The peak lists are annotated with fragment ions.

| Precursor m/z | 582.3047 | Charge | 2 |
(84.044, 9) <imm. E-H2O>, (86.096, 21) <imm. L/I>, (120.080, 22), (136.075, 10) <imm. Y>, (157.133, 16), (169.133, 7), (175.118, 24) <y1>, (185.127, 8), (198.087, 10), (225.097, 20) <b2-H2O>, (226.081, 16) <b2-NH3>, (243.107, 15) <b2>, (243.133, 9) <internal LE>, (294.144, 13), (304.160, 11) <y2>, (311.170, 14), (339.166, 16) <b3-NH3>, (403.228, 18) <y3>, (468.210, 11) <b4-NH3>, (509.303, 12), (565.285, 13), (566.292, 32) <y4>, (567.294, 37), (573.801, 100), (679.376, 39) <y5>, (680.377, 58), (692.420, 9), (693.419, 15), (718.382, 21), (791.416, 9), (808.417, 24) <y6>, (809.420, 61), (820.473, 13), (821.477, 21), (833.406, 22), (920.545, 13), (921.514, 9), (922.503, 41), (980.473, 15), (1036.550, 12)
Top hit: QNLELYVER (prob. 99%)
Elemental formula: C51H82N14O17; Explained intensity: 32%; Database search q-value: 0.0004; Residues the ladder does not order: Q1-N2

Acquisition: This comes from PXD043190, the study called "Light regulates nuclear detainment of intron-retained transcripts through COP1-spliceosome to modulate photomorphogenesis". Sample organism: Arabidopsis thaliana. Sample conditions: genotype: DCS2 overexpression (YFP tag); treatment: immunoprecipitation bait DCS2 (YFP tag). The digesting enzyme was trypsin. Data were collected with HCD fragmentation on Orbitrap Fusion.